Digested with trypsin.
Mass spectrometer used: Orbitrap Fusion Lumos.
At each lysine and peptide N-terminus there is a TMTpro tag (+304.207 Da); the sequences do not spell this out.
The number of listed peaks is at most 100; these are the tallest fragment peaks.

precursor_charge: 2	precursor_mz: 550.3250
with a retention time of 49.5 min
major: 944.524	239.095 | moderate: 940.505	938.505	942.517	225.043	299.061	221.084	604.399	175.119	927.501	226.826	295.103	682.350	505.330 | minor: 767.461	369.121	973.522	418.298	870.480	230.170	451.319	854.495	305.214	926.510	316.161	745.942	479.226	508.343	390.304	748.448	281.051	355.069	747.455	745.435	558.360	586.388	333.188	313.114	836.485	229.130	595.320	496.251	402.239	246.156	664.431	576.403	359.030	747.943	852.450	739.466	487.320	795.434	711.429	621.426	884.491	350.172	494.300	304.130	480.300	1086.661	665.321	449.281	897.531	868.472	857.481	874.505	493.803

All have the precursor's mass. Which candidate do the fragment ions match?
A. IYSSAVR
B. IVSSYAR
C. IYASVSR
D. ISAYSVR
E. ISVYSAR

ISVYSAR, candidate E. Tally of matched b and y ions: 3 for A, 7 for B, 3 for C, 5 for D and 11 for E.

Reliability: firm, 99%
What each peak is:
604.399  b3
175.119  y1
682.350  y6
505.330  b2
767.461  b4
418.298  b1
854.495  b5
305.214  tag ion
316.161  y3-NH3
479.226  y4-NH3
390.304  a1
586.388  b3-H2O
333.188  y3
836.485  b5-H2O
229.130  y2-NH3
595.320  y5
496.251  y4
246.156  y2
576.403  a3
739.466  a4
487.320  b2-H2O
665.321  y6-NH3